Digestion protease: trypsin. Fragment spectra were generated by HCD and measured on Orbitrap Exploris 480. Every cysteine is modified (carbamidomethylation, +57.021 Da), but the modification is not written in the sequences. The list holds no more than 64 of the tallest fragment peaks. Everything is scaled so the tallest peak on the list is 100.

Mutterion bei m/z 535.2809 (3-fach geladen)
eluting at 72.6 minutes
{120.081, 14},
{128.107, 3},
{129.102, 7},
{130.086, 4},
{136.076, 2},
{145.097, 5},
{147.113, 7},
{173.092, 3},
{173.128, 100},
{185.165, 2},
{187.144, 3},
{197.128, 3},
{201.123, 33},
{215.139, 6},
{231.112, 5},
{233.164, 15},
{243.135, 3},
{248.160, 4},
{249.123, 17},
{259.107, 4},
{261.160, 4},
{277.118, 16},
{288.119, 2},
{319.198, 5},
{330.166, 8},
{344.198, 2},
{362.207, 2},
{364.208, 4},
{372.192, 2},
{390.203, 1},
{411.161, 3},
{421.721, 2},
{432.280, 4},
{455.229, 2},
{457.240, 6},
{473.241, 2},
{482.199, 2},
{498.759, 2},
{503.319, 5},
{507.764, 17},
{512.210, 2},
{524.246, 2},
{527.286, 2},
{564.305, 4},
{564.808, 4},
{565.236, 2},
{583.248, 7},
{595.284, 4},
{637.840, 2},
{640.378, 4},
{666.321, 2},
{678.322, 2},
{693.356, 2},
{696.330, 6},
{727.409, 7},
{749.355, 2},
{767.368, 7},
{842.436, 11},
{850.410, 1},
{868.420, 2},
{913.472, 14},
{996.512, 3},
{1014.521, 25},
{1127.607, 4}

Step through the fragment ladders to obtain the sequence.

Converting the precursor at m/z 535.2809 (3+) to neutral mass gives 1602.821 Da.

y ions: C-terminus first, starting mass water plus a proton (19.018):
y1 147.113: +128.095 = K
y2 248.160: +101.047 = T
y3 319.198: +71.038 = A
y4 432.280: +113.082 = L/I
y5 503.319: +71.039 = A
y6 640.378: +137.059 = H
y7 727.409: +87.031 = S
y8 842.436: +115.027 = D
y9 913.472: +71.036 = A
y10 1014.521: +101.049 = T
y11 1127.607: +113.086 = L/I
From: last y ion; to: whole peptide (MH+); difference: 476.22 = a gap (residues unknown)

From a start of one proton (1.007), the b ions read from the N-terminal end:
b2 201.123: +200.116 = a gap that may be L/I + S, or T + V (this step gives no order)
b3 330.166: +129.043 = E

b 330.166 plus y 1127.607 differs from the neutral mass plus two protons by 147.06 = F

These steps get as far as <200.116>EFLTADSHALATK, leaving the gaps open. Leu and Ile weigh the same, so both are written L.

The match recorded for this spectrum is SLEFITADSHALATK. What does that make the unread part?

The gap of 200.116 is SL, calculated 200.116.
The peptide's calculated mass is 1602.825 Da.

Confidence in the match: near certain, 99%
Fragment matches: a2 173.128; b2 201.123; y10 1014.521; int EF-CO 249.123; y10^2 507.764; int EF 277.118; int FI-CO 233.164; y9 913.472; Imm-F 120.081; y8 842.436; b3 330.166; y7 727.409; y1 147.113; y1-H2O 129.102; y9^2 457.240; int IT 215.139; y5 503.319; int TA-CO 145.097; y3 319.198; y1-NH3 130.086; y11 1127.607; y4 432.280; y6 640.378; int EF-H2O 259.107; y2 248.160; int FI 261.160; y11^2 iso1 564.808; y11^2 564.305; y7^2 364.208; int TA 173.092; int IT-H2O 197.128; int ADSH 411.161; int IT-CO 187.144; int LE 243.135; y10-H2O 996.512; int FIT-H2O 344.198; y8^2 421.721; y10-H2O^2 498.759; y13-H2O^2 693.356; int LEF-H2O 372.192; int FIT 362.207; y12^2 637.840; int TAD 288.119; int LEF 390.203